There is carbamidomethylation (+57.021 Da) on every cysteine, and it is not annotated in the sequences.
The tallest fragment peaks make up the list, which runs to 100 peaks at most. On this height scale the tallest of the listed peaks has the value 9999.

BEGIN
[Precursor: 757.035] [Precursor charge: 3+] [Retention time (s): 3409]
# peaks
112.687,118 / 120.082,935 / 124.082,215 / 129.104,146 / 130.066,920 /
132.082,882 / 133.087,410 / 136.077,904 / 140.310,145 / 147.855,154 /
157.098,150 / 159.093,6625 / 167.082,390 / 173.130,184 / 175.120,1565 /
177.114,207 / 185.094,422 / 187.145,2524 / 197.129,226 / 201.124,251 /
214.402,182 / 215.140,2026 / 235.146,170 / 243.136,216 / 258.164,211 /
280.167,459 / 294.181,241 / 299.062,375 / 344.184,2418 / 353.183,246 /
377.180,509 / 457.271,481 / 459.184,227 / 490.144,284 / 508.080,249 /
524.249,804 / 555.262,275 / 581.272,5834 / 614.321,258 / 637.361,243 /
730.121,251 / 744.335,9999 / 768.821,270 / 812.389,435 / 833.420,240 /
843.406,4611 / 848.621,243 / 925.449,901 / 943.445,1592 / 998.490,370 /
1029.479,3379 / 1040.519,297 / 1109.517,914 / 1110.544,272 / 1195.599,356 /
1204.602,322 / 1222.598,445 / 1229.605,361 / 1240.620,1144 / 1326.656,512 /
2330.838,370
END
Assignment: TIEIQGDDAPSLWVYGFSDR (confidence 99%)
PTMs: none
Molecular formula: C102H149N25O34
Monoisotopic mass: 2268.0699 Da
Protein: Beta-crystallin B1 (CRYBB1, P53674)
Assigned peaks: imm F 120.08, imm Y 136.08, int PS-CO 157.10, imm W 159.09, int PS-H2O 167.08, int SL-CO 173.13, y1+ 175.12, int PS 185.09, a2+ 187.15, b2-H2O+ 197.13, int SL 201.12, b2+ 215.14, int IE 243.14, b3+ 344.18, y3+ 377.18, b4+ 457.27, y4+ 524.25, y5+ 581.27, y6+ 744.34, y7+ 843.41, b9+ 943.45, y8+ 1029.48, b11-H2O+ 1109.52, b12-H2O+ 1222.60, y10+ 1229.61, b12+ 1240.62, y11+ 1326.66

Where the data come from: Taxonomy: Homo sapiens. Spectra were acquired by HCD fragmentation.